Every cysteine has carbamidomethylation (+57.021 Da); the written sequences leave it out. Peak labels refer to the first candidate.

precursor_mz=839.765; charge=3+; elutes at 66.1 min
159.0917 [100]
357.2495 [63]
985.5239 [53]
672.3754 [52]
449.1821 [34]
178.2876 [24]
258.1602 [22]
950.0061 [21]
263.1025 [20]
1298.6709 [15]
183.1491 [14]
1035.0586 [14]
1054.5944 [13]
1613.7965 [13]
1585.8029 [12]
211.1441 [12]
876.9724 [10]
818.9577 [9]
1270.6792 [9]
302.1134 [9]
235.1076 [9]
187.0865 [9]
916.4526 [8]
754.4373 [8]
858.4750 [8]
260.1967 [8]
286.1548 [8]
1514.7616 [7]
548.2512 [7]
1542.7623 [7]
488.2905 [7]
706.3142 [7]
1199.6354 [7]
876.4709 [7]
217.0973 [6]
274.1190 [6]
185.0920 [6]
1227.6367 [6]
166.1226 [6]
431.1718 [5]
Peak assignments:
260.20,y2 +LK
357.25,y3 +P
488.29,y4 +M
672.38,y6 +PS
858.48,y8 +SV
1054.59,y10 +PV
754.44,y14²⁺
818.96,y15²⁺ +E
876.47,y16²⁺ +D
950.01,y17²⁺ +F
985.52,y18²⁺ +A
1035.06,y19²⁺ +V
263.10,b2 +FD
449.18,b3 +W
548.25,b4 +V
431.17,b3-H2O
235.11,a2
183.15,int(PL-CO)
185.09,int(PS)
211.14,int(PL)
258.16,int(WV-CO)
274.12,int(DW-CO)
286.15,int(WV)
302.11,int(DW)
159.09,imm(W)
876.97,y16²⁺ isotope
Peptide matches:
#1 FDWVAFDESRPLPVSVPSMPLK (99%)
Formula: C118H177N27O32S | From protein: Putative Lon protease homolog (ycbZ, P75867) | Residues: 180-201 | Protein's organism: Escherichia coli | Order taken from the database: F1-D2, S9-L12, P13-V14, S15-V16, P17-S18, L21-K22

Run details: Derived from Escherichia coli. Experimental condition: run type: fraction series; strain: K12; material: affinity pull-down eluate from cell lysate; genotype: SPA-tagged nusG; treatment: anti-FLAG pull-down, bait NusG; extract: sulfo-SDA crosslinked tryptic peptides, peptide size exclusion fraction; fraction: SEC fraction 07. For digestion, trypsin was used. These spectra were measured on Orbitrap Fusion Lumos.